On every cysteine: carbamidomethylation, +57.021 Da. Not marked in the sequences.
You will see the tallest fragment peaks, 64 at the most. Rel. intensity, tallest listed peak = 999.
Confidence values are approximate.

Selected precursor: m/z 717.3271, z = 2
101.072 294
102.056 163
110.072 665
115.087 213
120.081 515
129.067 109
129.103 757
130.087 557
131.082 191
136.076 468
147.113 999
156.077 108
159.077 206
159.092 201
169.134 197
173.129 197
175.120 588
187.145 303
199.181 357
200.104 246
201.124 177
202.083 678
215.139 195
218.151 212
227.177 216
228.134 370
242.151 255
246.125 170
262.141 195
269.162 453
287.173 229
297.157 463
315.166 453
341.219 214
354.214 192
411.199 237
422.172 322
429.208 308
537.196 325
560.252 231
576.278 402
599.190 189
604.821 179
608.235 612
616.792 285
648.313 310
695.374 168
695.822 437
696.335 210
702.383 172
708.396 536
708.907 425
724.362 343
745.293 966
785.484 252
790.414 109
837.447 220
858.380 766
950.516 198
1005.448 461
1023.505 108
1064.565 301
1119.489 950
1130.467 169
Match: [+43.0058]-GTINFLHADCDK
ID confidence: good, 90%
PTMs: carbamylation on the N-terminus | Molecular formula: C60H92N18O21S | Monoisotopic mass: 1432.6405 Da | Mass error: -0.6 ppm | Protein: Endoplasmic reticulum resident protein 44 (ERP44, Q9BS26) | Protein positions: 292-303 | Residues the ladder does not order: G1-T2
Peak labels: immonium H = 110.072, immonium F = 120.081, y1-H2O = 129.103, y1-NH3 = 130.087, y1 = 147.113, int. TI-CO = 187.145, b2 = 202.083, int. TI = 215.139, int. IN = 228.134, y2 = 262.141, a3 = 287.173, b3-H2O = 297.157, b3 = 315.166, b4-H2O = 411.199, y3 = 422.172, b4 = 429.208, y4 = 537.196, y9^2 = 560.252, b5 = 576.278, y5 = 608.235, y10^2 = 616.792, y6 = 745.293, y7 = 858.380, y8 = 1005.448, y9 = 1119.489

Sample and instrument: The sample was sourced from Homo sapiens. Sample details: material: cell line; strain: IGROV1. Peptides were generated by digestion with trypsin. Fragmentation | HCD.